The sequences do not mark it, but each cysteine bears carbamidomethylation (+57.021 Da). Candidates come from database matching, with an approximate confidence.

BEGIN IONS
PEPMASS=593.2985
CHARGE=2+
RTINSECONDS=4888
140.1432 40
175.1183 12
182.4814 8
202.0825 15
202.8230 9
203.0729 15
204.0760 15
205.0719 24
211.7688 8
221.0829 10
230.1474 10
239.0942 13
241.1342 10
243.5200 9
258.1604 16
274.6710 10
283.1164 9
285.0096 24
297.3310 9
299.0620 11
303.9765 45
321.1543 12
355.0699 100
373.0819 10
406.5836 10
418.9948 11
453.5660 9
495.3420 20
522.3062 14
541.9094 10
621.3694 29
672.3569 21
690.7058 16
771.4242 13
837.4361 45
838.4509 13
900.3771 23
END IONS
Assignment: SGGFSEVFSLR
Posterior probability: 0.99
PTMs: none; Elemental formula: C53H80N14O17; Error: -0.1 ppm; Intensity explained: 17%; Bond coverage: 5 of 10; Protein's organism: Danio rerio; Observed mass: 1184.582 Da; Order not fixed by the main ion series: S1-G3, S5-E6, F8-L10
Labelled peaks:
y1: 175.1183
b3: 202.0825
y4: 522.3062
y5: 621.3694
y7: 837.4361

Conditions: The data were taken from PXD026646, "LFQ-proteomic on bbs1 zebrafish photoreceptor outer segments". Organism of origin: Danio rerio. Experimental condition: material: photoreceptor outer segments (retina); genotype: wild type sibling; time: adult, 5 months; extract: sucrose gradient enriched outer segments. The digesting enzyme was trypsin. Setup: Q Exactive HF, HCD.